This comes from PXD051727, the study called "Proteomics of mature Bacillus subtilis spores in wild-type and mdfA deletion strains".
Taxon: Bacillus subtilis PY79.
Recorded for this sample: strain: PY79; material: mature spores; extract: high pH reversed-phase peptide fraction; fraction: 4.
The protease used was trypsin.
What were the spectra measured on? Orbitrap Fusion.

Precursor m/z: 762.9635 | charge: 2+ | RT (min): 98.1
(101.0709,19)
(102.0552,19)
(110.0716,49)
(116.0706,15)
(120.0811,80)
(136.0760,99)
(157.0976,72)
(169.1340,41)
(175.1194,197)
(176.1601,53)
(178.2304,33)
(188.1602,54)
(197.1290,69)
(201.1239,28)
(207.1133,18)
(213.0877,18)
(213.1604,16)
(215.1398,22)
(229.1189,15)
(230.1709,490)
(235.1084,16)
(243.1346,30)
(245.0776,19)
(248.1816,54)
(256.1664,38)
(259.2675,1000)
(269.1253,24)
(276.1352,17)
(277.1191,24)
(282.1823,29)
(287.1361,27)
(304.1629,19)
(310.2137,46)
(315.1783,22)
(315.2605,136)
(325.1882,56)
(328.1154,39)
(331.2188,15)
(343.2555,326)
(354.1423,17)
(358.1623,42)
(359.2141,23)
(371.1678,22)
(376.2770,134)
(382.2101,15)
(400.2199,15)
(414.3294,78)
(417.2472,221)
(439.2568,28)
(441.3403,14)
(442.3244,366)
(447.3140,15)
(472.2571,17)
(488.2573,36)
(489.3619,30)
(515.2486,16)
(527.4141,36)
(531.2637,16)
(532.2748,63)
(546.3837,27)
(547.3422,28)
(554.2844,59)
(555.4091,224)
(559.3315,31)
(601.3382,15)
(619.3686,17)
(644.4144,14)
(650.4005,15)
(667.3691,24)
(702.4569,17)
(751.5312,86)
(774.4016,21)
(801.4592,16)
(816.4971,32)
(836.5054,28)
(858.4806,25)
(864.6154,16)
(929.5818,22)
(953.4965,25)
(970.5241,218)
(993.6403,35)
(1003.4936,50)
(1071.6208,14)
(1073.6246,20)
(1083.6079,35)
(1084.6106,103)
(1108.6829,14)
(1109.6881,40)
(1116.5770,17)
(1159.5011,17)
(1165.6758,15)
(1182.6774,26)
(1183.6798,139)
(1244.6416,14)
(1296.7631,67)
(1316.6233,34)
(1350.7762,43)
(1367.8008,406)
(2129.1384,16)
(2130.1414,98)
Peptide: [+229.1629]-LVIPVIEDLER (0.99)
Modifications: a TMT 6/10/11-plex tag on the N-terminus; Formula: C67[13C]4H122N15[15N]O20; Precursor error: -0.1 ppm; Bonds covered: 9 of 10; Species: Bacillus subtilis; Observed mass: 1523.912 Da
Annotated peaks: 230.1709 is tag ion, 442.3244 is b2, 343.2555 is b1, 555.4091 is b3, 417.2472 is y3, 970.5241 is y8, 175.1194 is y1, 315.2605 is a1, 751.5312 is b5, 414.3294 is a2, 532.2748 is y4, 554.2844 is int. PVIED, 310.2137 is int. VIP, 358.1623 is int. IED, 527.4141 is a3, 1083.6079 is y9, 439.2568 is int. PVIE, 287.1361 is y2-NH3, 1182.6774 is y10, 953.4965 is y8-NH3, 667.3691 is int. PVIEDL, 774.4016 is y6, 102.0552 is immonium E, 304.1629 is y2, 864.6154 is b6, 515.2486 is y4-NH3, 400.2199 is y3-NH3, 1108.6829 is b8